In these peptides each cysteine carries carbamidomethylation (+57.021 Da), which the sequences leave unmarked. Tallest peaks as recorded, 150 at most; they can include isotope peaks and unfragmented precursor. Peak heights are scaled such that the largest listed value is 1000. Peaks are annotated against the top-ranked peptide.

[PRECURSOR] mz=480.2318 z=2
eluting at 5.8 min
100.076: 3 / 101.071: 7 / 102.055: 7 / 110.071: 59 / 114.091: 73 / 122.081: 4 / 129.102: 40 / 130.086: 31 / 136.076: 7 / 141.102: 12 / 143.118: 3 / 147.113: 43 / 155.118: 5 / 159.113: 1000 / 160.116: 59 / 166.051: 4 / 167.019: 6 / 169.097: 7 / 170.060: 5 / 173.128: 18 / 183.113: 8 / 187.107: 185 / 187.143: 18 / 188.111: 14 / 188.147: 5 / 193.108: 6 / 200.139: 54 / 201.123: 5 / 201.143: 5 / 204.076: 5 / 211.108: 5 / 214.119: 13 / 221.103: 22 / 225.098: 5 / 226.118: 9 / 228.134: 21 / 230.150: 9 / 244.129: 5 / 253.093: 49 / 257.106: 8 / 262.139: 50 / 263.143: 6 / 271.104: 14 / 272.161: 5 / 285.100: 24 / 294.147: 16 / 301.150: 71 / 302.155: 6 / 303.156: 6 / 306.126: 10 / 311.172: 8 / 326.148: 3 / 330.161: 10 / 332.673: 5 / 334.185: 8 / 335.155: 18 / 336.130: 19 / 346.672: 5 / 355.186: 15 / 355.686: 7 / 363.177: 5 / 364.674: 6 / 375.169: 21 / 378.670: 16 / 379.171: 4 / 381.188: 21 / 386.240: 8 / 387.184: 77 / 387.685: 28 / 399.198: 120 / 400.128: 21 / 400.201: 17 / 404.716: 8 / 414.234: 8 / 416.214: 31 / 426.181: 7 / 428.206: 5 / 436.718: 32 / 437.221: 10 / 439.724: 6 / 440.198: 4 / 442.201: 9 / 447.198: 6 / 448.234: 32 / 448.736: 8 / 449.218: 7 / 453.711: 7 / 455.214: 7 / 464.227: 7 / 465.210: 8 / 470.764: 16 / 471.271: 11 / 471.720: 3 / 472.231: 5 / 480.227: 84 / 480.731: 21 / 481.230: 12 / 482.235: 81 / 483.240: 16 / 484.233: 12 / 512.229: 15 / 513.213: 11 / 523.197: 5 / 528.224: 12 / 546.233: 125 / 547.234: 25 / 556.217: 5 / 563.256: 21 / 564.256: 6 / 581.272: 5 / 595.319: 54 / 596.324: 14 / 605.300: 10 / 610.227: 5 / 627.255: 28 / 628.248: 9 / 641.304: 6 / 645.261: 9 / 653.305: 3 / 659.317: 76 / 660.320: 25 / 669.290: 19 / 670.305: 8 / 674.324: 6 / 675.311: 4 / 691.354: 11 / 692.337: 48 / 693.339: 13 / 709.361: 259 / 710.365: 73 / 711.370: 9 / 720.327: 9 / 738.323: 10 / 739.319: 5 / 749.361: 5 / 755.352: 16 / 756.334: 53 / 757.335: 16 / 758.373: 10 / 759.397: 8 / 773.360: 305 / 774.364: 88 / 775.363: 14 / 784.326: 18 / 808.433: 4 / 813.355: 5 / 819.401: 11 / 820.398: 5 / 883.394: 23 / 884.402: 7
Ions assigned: 147.113: y1 +K, 262.139: y2 +D, 399.198: y3 +H, 546.233: y4 +M[Oxidation], 659.317: y5 +I, 330.161: y5^2+, 773.360: y6 +N, 387.184: y6^2+, 436.718: y7^2+ +V, 187.107: b2 +SV, 301.150: b3 +N, 414.234: b4 +I, 813.355: b7 +M[Oxidation]HD, 129.102: y1-H2O, 130.086: y1-NH3, 244.129: y2-H2O, 381.188: y3-H2O, 482.235: y4-CH4SO, 528.224: y4-H2O, 595.319: y5-CH4SO, 641.304: y5-H2O, 709.361: y6-CH4SO, 755.352: y6-H2O, 756.334: y6-NH3, 355.186: y6-CH4SO^2+, 378.670: y6-NH3^2+, 808.433: y7-CH4SO, 404.716: y7-CH4SO^2+, 428.206: y7-NH3^2+, 169.097: b2-H2O, 749.361: b7-CH4SO, 159.113: a2, 386.240: a4, 448.234: prec-CH4SO^2+, 471.720: prec-NH3^2+, 200.139: int. NI-CO, 214.119: int. VN, 225.098: int. HD-CO, 228.134: int. NI, 253.093: int. HD, 257.106: int. M[Oxidation]H-CO, 285.100: int. M[Oxidation]H, 375.169: int. NIM[Oxidation], 400.128: int. M[Oxidation]HD, 512.229: int. NIM[Oxidation]H, 513.213: int. IM[Oxidation]HD, 110.071: immonium H, 160.116: a2 iso1, 188.111: b2 iso1, 201.143: int. NI-CO iso1, 263.143: y2 iso1, 302.155: b3 iso1, 355.686: y6-CH4SO^2+ iso1, 379.171: y6-NH3^2+ iso1, 387.685: y6^2+ iso1, 400.201: y3 iso1, 437.221: y7^2+ iso1, 448.736: prec-CH4SO^2+ iso1, 483.240: y4-CH4SO iso1, 547.234: y4 iso1, 596.324: y5-CH4SO iso1, 660.320: y5 iso1, 710.365: y6-CH4SO iso1, 711.370: y6-CH4SO iso2, 757.335: y6-NH3 iso1, 774.364: y6 iso1, 775.363: y6 iso2
Proposed sequence: SVNIM[Oxidation]HDK
Reliability: almost certain, 99%
Theoretical neutral mass: 958.4542 Da
Share of listed intensity explained: 79%
Bonds covered: 7 of 7
Measured neutral mass: 958.449 Da

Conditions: Source organism: Homo sapiens. Conditions of this sample: method: Q Exactive, LC-MS/MS. Protease used: trypsin. Which fragmentation method? HCD.